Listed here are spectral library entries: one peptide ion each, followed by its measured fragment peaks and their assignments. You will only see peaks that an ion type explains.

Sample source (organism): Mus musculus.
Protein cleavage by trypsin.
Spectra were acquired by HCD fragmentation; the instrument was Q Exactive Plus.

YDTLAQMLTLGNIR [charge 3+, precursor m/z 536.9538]
673.399  100 "y6"
459.269  80 "y4"
136.076  51 "imm(Y)"
572.354  41 "y5"
187.145  32 "int TL-CO"
215.139  22 "int TL"
175.119  21 "y1"
279.098  18 "b2"
786.487  16 "y7"
380.147  16 "b3"
200.103  13 "int AQ"
197.128  13 "int TL-H2O"
692.323  11 "b6"
313.186  11 "int LAQ"
251.103  10 "a2"
917.526  8 "y8"
475.218  8 "b4-H2O"
823.369  8 "b7"
330.166  8 "int DTL"
271.178  7 "y2-NH3"
Est. probability: 0.99

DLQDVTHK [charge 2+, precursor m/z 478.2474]
201.124  100 "a2"
129.103  67 "y1-H2O"
86.097  62 "imm(L/I)"
84.082  43 "imm(K-NH3)"
147.113  32 "y1"
101.072  32 "imm(Q)"
72.082  30 "imm(V)"
110.072  26 "imm(H)"
599.318  21 "y5"
727.375  20 "y6"
710.350  20 "y6-NH3"
229.119  18 "b2"
130.087  18 "y1-NH3"
84.045  17 "imm(Q-NH3)"
284.172  11 "y2"
385.221  10 "y3"
244.093  10 "int QD"
88.040  10 "a1"
355.678  10 "y6-NH3²⁺"
74.061  9 "imm(T)"
Est. probability: 0.99

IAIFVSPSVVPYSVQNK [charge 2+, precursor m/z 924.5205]
835.433  100 "y7"
1217.655  66 "y11"
1304.691  65 "y12"
298.213  50 "b3"
185.129  46 "b2"
431.267  44 "int AIFV"
332.198  41 "int AIF"
261.160  26 "y2"
445.280  19 "b4"
136.076  18 "imm(Y)"
1403.755  17 "y13"
360.229  17 "int IFV"
417.286  14 "a4"
247.144  13 "int FV"
389.216  12 "y3"
934.499  12 "y8"
575.311  12 "y5"
157.134  11 "a2"
818.408  11 "y7-NH3"
129.103  10 "y1-H2O"
Est. probability: 0.99